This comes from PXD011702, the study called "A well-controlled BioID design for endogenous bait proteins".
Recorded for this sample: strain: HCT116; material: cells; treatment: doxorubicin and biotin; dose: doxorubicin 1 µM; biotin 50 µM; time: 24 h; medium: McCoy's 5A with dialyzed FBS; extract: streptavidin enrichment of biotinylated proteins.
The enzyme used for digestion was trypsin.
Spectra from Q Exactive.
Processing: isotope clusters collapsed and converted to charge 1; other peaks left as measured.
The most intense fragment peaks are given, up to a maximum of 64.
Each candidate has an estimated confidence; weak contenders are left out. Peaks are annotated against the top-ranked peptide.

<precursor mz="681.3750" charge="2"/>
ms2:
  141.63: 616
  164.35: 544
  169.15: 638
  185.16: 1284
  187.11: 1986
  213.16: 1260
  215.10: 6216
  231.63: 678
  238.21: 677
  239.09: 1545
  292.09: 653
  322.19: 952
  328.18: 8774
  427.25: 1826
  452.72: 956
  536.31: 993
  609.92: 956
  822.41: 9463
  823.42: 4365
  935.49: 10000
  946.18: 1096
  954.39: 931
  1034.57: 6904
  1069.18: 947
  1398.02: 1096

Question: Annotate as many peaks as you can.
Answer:
y8: 935.49
y7: 822.41
b3: 328.18
y9: 1034.57
b2: 215.10
a2: 187.11
b4: 427.25
internal-VI-CO: 185.16
internal-VI: 213.16
y4: 536.31
y2: 322.19

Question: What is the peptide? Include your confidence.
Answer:
1. DVIVIGNDITFR (very high, 99%)

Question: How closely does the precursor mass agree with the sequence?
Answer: The mass error is +0.3 ppm, as the calculated m/z is 681.3748.